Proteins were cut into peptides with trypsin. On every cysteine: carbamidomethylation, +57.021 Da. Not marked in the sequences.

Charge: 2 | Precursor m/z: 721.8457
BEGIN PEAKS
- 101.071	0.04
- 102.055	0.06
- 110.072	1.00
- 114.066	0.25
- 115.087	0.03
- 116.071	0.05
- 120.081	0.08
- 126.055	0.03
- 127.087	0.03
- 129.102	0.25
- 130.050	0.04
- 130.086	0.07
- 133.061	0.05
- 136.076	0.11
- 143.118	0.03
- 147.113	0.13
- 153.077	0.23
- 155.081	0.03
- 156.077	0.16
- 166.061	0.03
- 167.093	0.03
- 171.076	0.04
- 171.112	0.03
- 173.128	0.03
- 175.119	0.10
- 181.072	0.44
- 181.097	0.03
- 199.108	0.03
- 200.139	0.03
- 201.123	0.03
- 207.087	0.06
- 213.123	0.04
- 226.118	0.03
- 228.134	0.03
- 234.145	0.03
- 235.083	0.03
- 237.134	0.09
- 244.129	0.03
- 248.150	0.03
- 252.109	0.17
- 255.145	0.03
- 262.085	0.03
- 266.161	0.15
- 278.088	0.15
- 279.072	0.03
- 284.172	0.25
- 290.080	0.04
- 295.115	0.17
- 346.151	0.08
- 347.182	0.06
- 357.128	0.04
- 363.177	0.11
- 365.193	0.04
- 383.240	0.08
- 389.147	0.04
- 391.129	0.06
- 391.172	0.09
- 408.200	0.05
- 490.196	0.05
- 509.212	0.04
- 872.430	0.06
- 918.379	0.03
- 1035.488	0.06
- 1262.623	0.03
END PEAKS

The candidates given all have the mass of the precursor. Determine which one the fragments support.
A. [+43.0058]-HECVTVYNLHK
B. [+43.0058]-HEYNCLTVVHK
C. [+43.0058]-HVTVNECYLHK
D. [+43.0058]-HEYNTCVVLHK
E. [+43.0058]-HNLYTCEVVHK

Best fit: E
Totals of matched b and y ions: 4 for A, 5 for B, 4 for C, 4 for D and 9 for E.

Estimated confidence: high
Peak annotations: 147.113 = y1 +K; 284.172 = y2 +H; 383.240 = y3 +V; 872.430 = y7; 1035.488 = y8 +Y; 1262.623 = y10 +NL; 181.072 = b1 +[+43.0058]-H; 295.115 = b2 +N; 408.200 = b3 +L; 129.102 = y1-H2O; 130.086 = y1-NH3; 266.161 = y2-H2O; 278.088 = b2-NH3; 391.172 = b3-NH3; 153.077 = a1; 200.139 = int(NL-CO); 228.134 = int(NL); 237.134 = int(VH); 262.085 = int(TC); 290.080 = int(CE); 389.147 = int(CEV); 391.129 = int(TCE); 490.196 = int(TCEV); 102.055 = immonium E; 110.072 = immonium H; 136.076 = immonium Y